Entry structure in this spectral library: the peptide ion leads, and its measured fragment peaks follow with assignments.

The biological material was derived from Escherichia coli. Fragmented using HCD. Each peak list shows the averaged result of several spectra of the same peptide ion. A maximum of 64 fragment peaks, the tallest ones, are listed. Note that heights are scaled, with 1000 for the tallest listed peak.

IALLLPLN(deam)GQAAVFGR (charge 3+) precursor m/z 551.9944
116.072: 105; 120.081: 461 = imm(F); 129.103: 154; 136.076: 431; 143.118: 87 = internal-AV-CO;
147.113: 81; 155.082: 113; 157.134: 229 = a2; 171.114: 68 = internal-AV; 173.093: 254;
175.120: 224 = y1; 183.150: 587; 185.129: 545 = b2; 187.145: 77; 199.182: 201 = internal-LL-CO;
200.141: 98; 213.088: 106; 215.140: 74; 217.135: 158; 227.176: 254 = internal-LL;
229.156: 388; 230.115: 1000; 231.097: 137; 232.142: 164 = y2; 235.146: 237;
245.131: 123; 253.192: 138; 263.141: 122; 298.214: 828 = b3; 301.116: 72 = internal-N(deam)GQ;
326.173: 113 = internal-PLN(deam); 337.226: 301; 340.261: 95 = internal-LLL; 362.185: 75 = y3-NH3; 365.222: 318;
365.705: 89; 366.277: 85; 379.210: 455 = y3; 383.303: 178 = a4; 399.205: 76;
400.219: 124; 411.298: 536 = b4; 478.279: 442 = y4; 496.388: 74 = a5; 508.352: 80;
511.254: 117 = internal-PLN(deam)GQ; 517.280: 82 = y10(2+); 524.384: 170 = b5; 549.317: 559 = y5; 556.799: 83;
565.804: 357 = y11(2+); 595.329: 97; 601.370: 144; 609.344: 128; 610.347: 140;
620.354: 562 = y6; 622.347: 70 = y12(2+); 748.415: 127 = y7; 805.433: 232 = y8; 874.465: 88;
903.440: 122 = y9-NH3; 920.462: 723 = y9; 1033.546: 157 = y10; 1130.599: 130 = y11
Match probability: 99%